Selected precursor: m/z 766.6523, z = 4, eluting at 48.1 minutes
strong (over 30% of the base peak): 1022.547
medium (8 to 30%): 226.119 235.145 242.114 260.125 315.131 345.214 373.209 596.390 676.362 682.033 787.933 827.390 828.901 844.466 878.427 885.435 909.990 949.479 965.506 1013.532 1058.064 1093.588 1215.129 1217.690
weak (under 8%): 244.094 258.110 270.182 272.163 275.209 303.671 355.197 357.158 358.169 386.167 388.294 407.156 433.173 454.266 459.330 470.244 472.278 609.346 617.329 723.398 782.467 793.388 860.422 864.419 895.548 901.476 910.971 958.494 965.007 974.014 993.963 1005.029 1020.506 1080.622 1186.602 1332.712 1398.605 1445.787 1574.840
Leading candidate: TTGIVYGGEAAPQMIELDHNALWHALKK
ID confidence: confident, 99%
Runners-up: n/a
Modifications: none | Mass error: +5.0 ppm | Explained intensity: 84% | Bond coverage: 22 of 27 | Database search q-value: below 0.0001 | Source protein: Large ribosomal subunit protein bL25 (rplY, A0AB74CY01) | Location: 25-52 | Stretches of unproven order: T1-G3, G8-E9, N20-A21
Annotated peaks:
275.209 → y2
388.294 → y3
459.330 → y4
596.390 → y5
782.467 → y6
895.548 → y7
1080.622 → y9
1217.690 → y10
609.346 → y10^2+
1332.712 → y11
1445.787 → y12
723.398 → y12^2+
1574.840 → y13
787.933 → y13^2+
844.466 → y14^2+
909.990 → y15^2+
974.014 → y16^2+
1022.547 → y17^2+
682.033 → y17^3+
1058.064 → y18^2+
1093.588 → y19^2+
1186.602 → y21^2+
1215.129 → y22^2+
260.125 → b3
373.209 → b4
472.278 → b5
878.427 → b9
949.479 → b10
1020.506 → b11
901.476 → y15-NH3^2+
965.007 → y16-H2O^2+
965.506 → y16-NH3^2+
1013.532 → y17-H2O^2+
242.114 → b3-H2O
355.197 → b4-H2O
454.266 → b5-H2O
617.329 → b6-H2O
860.422 → b9-H2O
345.214 → a4
226.119 → internal-PQ
244.094 → internal-GGE
258.110 → internal-GEA
270.182 → internal-GIV
272.163 → internal-TGI
315.131 → internal-GGEA
357.158 → internal-PQM
407.156 → internal-YGGE
470.244 → internal-PQMI

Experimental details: The sample was obtained from Burkholderia sp. H5.7(2011). Cleavage enzyme: trypsin. MS/MS acquired on Q Exactive.